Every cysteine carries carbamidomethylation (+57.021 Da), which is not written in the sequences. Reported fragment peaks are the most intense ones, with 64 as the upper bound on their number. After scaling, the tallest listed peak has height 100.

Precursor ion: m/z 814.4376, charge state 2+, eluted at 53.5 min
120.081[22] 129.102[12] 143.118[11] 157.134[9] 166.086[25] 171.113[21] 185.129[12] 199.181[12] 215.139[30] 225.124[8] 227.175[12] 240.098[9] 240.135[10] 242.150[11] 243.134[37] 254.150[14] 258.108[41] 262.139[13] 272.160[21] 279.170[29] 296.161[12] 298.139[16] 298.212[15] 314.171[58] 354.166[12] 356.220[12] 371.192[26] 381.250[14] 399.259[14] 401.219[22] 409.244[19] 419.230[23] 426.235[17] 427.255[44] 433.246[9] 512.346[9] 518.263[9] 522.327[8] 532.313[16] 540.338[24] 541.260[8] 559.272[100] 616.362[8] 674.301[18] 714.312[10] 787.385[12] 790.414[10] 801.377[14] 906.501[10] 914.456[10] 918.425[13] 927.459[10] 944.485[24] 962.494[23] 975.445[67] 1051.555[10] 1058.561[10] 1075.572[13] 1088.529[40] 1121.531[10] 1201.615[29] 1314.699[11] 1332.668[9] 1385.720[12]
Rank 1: ELAILLGMLDPAEKD - confident, 99%
Modified residues: none | Monoisotopic mass: 1626.8539 Da | Error: +4.2 ppm | Bond coverage: 10 of 14 | From protein: Peroxiredoxin-6 (PRDX6, P30041) | Location: 109-123 | Taxon: Homo sapiens
Peak assignments:
* 143.118 = internal-LG-CO
* 157.134 = internal-LA-CO
* 171.113 = internal-LG
* 185.129 = internal-LA
* 199.181 = internal-IL-CO
* 215.139 = a2
* 225.124 = b2-H2O
* 227.175 = internal-IL
* 243.134 = b2
* 262.139 = y2
* 296.161 = b3-H2O
* 298.139 = internal-PAE
* 298.212 = internal-LAI
* 314.171 = b3
* 399.259 = a4
* 409.244 = b4-H2O
* 426.235 = internal-PAEK
* 427.255 = b4
* 512.346 = a5
* 522.327 = b5-H2O
* 540.338 = b5
* 541.260 = y5-H2O
* 559.272 = y5
* 674.301 = y6
* 787.385 = y7
* 918.425 = y8
* 975.445 = y9
* 1088.529 = y10
* 1201.615 = y11
* 1314.699 = y12

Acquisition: Sampled organism(s): Homo sapiens. Sample details: run type: fraction series; strain: Hep3B; material: cells; health: hepatocellular carcinoma; method: Q Exactive, data-dependent LC-MS/MS; fraction: fraction 13. Which fragmentation method? HCD.